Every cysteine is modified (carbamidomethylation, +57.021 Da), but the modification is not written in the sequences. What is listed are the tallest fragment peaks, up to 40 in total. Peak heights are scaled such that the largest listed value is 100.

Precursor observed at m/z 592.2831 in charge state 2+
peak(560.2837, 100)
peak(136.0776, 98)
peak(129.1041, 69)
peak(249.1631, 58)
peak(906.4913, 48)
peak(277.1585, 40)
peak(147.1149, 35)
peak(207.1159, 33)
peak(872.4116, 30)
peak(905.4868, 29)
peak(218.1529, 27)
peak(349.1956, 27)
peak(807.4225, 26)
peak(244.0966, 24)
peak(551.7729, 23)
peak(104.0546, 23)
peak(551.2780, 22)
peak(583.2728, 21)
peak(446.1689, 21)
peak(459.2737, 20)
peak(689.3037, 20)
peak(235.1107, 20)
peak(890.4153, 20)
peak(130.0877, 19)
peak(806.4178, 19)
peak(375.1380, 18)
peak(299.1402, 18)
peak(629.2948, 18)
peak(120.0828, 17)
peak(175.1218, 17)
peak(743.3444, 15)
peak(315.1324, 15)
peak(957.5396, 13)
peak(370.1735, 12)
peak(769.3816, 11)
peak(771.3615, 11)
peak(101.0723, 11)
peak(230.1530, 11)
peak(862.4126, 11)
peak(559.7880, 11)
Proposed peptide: ELRDN[Deamidated]NFM[Oxidation]K
ID confidence: 60%
Alternative assignments: ELRDNN[Deamidated]FM[Oxidation]K 5%; something unlisted 35%
Neutral mass: 1182.552 Da
Annotated peaks, taking the likeliest candidate: 104.0546 imm. M, 120.0828 imm. F, 130.0877 y1-NH3, 147.1149 y1, 583.2728 p-H2O^2+, 629.2948 b5, 743.3444 b6, 890.4153 b7

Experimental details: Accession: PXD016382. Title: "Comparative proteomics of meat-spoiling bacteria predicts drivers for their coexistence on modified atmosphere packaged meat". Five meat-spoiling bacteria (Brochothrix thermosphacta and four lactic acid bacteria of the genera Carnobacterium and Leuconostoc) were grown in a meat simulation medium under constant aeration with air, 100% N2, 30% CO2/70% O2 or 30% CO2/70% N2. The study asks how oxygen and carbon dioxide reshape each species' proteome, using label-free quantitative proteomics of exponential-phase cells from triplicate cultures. The sample: material: bacterial cells; medium: meat simulation medium; time: exponential growth phase. The digesting enzyme was trypsin. MS/MS on Q Exactive HF-X, fragmentation by HCD.